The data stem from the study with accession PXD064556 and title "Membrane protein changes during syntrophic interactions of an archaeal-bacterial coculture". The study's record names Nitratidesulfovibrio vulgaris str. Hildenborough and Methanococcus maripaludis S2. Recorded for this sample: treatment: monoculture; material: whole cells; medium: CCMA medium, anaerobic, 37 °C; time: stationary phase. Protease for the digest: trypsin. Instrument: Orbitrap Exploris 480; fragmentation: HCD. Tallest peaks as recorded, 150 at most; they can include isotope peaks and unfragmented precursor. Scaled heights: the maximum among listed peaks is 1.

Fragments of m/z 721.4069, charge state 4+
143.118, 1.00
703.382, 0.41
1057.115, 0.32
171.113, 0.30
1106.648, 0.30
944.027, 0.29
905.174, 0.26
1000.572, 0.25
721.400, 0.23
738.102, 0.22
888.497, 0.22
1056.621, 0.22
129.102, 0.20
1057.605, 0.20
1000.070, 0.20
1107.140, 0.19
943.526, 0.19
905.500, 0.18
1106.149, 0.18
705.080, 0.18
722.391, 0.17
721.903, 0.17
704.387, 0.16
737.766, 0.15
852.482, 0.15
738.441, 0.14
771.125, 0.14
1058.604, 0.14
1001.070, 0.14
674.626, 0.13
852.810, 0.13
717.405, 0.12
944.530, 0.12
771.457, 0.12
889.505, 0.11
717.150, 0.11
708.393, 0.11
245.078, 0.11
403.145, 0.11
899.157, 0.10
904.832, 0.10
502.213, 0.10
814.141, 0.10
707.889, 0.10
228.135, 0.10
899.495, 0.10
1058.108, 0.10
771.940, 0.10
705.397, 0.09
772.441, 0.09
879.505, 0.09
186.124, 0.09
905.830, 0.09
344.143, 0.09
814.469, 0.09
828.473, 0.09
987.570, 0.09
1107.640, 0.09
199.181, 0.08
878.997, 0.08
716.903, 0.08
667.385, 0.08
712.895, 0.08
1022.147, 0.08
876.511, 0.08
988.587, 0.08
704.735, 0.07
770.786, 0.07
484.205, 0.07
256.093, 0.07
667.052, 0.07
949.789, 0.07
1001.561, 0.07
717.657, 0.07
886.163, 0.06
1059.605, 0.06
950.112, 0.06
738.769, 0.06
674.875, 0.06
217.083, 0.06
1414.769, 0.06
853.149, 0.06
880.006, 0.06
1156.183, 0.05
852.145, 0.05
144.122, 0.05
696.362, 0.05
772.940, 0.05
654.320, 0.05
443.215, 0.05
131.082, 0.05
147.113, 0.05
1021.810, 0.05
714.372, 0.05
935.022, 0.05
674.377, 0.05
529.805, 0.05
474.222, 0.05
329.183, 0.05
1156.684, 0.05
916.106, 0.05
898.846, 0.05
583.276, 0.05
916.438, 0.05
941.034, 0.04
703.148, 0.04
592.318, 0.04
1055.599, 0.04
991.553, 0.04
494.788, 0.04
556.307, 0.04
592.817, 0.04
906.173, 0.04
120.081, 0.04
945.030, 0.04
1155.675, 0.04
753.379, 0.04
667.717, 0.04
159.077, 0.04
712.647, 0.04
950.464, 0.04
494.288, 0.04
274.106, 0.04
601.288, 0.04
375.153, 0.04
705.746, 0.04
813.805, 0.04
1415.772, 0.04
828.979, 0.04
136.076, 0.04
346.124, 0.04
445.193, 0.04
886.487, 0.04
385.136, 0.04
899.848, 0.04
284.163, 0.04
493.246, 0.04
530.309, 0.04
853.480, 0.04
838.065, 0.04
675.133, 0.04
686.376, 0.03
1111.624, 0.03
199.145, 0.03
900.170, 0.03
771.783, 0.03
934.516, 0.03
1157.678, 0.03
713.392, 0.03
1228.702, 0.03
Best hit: GLGTDEVVLIETLKGEAVAVGKPLMNTK [0.50]; else GIGTDEVVLIETLKGEAVAVGKPLMNTK [0.50]
These differ only by I and L, which have the same mass.
Observed mass: 2881.598 Da
Assignments (top candidate):
- 129.102: y1-H2O
- 131.082: GT-CO internal
- 143.118: a2
- 144.122: a2 13C
- 147.113: y1
- 159.077: GT internal
- 171.113: b2
- 186.124: KG internal
- 199.145: VV internal
- 217.083: TD internal
- 228.135: b3
- 245.078: DE internal
- 256.093: GTD-H2O internal
- 274.106: GTD internal
- 329.183: b4
- 346.124: TDE internal
- 403.145: GTDE internal
- 443.215: DEVV internal
- 445.193: TDEV internal
- 493.246: y4
- 494.288: y9^2+
- 494.788: y9^2+ 13C
- 529.805: y10^2+
- 530.309: y10^2+ 13C
- 654.320: b7-H2O
- 667.052: y19^3+
- 667.385: y19^3+ 13C
- 667.717: y19^3+ 13C2
- 703.382: y6
- 704.387: y6 13C
- 704.735: y20^3+
- 705.397: y6 13C2
- 707.889: y14^2+
- 708.393: y14^2+ 13C
- 716.903: precursor-H2O^4+
- 717.150: precursor-NH3^4+
- 717.405: precursor-NH3^4+ 13C
- 717.657: precursor-NH3^4+ 13C2
- 721.400: precursor^4+
- 737.766: y21^3+
- 738.102: y21^3+ 13C
- 738.441: y21^3+ 13C2
- 738.769: y21^3+ 13C3
- 753.379: b8-H2O
- 770.786: y22^3+
- 771.125: y22^3+ 13C
- 771.457: y22^3+ 13C2
- 771.940: y15^2+
- 772.441: y15^2+ 13C
- 772.940: y15^2+ 13C2
- 813.805: y23^3+
- 814.141: y23^3+ 13C
- 814.469: y23^3+ 13C2
- 828.473: y16^2+
- 828.979: y16^2+ 13C
- 852.145: y24^3+
- 852.482: y24^3+ 13C
- 852.810: y24^3+ 13C2
- 853.149: y24^3+ 13C3
- 878.997: y17^2+
- 879.505: y17^2+ 13C
- 880.006: y17^2+ 13C2
- 888.497: y8
- 889.505: y8 13C
- 904.832: y26^3+
- 905.174: y26^3+ 13C
- 934.516: y18-H2O^2+
- 935.022: y18-NH3^2+
- 943.526: y18^2+
- 944.027: y18^2+ 13C
- 944.530: y18^2+ 13C2
- 945.030: y18^2+ 13C3
- 987.570: y9
- 991.553: y19-NH3^2+
- 1000.070: y19^2+
- 1000.572: y19^2+ 13C
- 1001.070: y19^2+ 13C2
- 1056.621: y20^2+
- 1057.115: y20^2+ 13C
- 1106.149: y21^2+
- 1106.648: y21^2+ 13C
- 1107.140: y21^2+ 13C2
- 1107.640: y21^2+ 13C3
- 1155.675: y22^2+
- 1156.183: y22^2+ 13C
- 1156.684: y22^2+ 13C2
- 1228.702: y12
- 1414.769: y14
- 1415.772: y14 13C